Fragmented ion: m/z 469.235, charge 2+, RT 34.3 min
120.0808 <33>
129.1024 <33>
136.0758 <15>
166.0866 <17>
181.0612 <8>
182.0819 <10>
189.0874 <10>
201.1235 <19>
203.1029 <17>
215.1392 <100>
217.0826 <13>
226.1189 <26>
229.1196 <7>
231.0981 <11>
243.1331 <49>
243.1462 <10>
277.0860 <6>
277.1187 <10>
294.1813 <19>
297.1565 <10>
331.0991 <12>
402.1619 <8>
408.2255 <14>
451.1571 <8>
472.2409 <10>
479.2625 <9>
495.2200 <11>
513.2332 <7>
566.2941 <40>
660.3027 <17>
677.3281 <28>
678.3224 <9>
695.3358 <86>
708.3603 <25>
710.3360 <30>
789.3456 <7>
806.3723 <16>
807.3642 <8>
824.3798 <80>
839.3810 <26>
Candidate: IEESANKF (very high)
Modified residues: none; Molecular formula: C41H64N10O15; Matched intensity: 61%; Neutral mass: 936.455 Da
Annotation: 120.08 F immonium, 166.09 y1, 189.09 int. ES-CO, 215.14 a2, 217.08 int. ES, 243.13 b2, 243.15 int. NK, 294.18 y2, 402.16 int. ESAN, 408.23 y3, 479.26 y4, 566.29 y5, 677.33 y6-H2O, 695.34 y6, 806.37 y7-H2O, 824.38 y7

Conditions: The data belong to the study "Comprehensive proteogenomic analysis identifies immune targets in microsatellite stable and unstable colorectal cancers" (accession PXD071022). The biological material was derived from Homo sapiens. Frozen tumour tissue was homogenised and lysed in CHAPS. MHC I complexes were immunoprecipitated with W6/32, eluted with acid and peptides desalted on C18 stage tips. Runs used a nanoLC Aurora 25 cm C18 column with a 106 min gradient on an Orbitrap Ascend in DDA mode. Sample details: material: primary tumor tissue (large intestine); clinical group: colorectal adenocarcinoma; extract: HLA class I peptides (W6/32 immunoprecipitation). Which protease was used? None; the peptides were measured undigested. Instrument = Orbitrap Ascend.